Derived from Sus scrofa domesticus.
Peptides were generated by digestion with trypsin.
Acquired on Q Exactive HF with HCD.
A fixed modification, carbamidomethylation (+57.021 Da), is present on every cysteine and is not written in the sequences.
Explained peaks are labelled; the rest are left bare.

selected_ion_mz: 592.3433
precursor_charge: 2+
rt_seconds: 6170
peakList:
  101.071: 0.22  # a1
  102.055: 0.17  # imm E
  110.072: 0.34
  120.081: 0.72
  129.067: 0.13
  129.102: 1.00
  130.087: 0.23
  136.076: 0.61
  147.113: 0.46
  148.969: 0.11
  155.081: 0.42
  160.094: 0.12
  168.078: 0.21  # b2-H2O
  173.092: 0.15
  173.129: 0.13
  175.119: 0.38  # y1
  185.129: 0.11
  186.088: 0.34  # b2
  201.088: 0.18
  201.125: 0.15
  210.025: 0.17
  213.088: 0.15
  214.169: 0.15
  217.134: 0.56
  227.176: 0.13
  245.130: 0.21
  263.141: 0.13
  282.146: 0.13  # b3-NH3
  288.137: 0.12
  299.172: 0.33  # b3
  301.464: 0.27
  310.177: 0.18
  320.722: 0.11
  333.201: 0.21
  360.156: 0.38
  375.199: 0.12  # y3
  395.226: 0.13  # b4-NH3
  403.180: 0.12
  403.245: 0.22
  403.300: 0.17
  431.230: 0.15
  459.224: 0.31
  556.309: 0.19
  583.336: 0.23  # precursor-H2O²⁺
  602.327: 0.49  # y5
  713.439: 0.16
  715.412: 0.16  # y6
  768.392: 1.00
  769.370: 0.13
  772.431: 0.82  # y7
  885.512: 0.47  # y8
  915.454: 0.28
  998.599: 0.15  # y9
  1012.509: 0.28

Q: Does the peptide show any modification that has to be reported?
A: No.

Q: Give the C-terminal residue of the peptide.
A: R, that is, arginine.

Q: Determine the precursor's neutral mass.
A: That works out to 1182.672 Da: (m/z − 1.00728) × 2.

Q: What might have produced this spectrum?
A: QGLLGINIAER (99%)